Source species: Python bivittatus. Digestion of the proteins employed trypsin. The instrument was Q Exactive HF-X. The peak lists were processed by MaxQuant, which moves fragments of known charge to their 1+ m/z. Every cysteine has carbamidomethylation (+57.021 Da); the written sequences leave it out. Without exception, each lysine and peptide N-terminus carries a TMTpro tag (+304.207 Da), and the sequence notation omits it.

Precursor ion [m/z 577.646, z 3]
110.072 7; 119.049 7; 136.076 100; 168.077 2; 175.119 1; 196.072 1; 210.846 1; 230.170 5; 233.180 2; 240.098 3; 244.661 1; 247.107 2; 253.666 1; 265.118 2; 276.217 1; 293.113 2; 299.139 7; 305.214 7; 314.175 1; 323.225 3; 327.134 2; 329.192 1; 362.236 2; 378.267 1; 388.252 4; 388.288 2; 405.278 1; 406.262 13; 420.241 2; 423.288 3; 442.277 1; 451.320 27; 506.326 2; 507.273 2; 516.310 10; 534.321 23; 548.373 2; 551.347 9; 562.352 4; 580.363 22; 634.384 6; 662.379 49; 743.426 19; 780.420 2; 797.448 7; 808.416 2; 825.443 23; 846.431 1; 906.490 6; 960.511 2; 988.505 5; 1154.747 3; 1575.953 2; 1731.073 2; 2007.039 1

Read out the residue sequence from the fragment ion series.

The uncharged mass of the precursor at m/z 577.646 (3+) is 1729.916 Da.

The y series goes from the C-terminus, and its starting value is water plus a proton (19.018):
y1 451.320: +432.302 = K(+304.21)
y2 580.363: +129.043 = E
y3 743.426: +163.063 = Y
y4 906.490: +163.064 = Y
Final y -> MH+: 824.43 = a gap, left open

In the b series, reading runs from the N-terminus and begins at a proton (1.007):
b1 406.262: +405.255 = T with the terminal +304.21
b2 534.321: +128.059 = Q
b3 662.379: +128.058 = Q
b4 825.443: +163.064 = Y
b5 988.505: +163.062 = Y
From the last b ion to the whole peptide (MH+ - H2O): 724.41 = a gap, left open

Record: peptide TQQYYYEK, matched; mass 1729.917 Da, calculated.

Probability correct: 99%
Assigned peaks: imm. Y (136.076); YE-CO internal (265.118); YE internal (293.113); YY-CO internal (299.139); intact tag (305.214); YY internal (327.134); a(1)+ (378.267); b(1)+ (406.262); y(1)+ (451.320); a(2)+ (506.326); b(2)-H2O+ (516.310); b(2)+ (534.321); y(2)-H2O+ (562.352); y(2)+ (580.363); a(3)+ (634.384); b(3)+ (662.379); y(3)+ (743.426); a(4)+ (797.448); b(4)-NH3+ (808.416); b(4)+ (825.443); y(4)+ (906.490); a(5)+ (960.511); b(5)+ (988.505)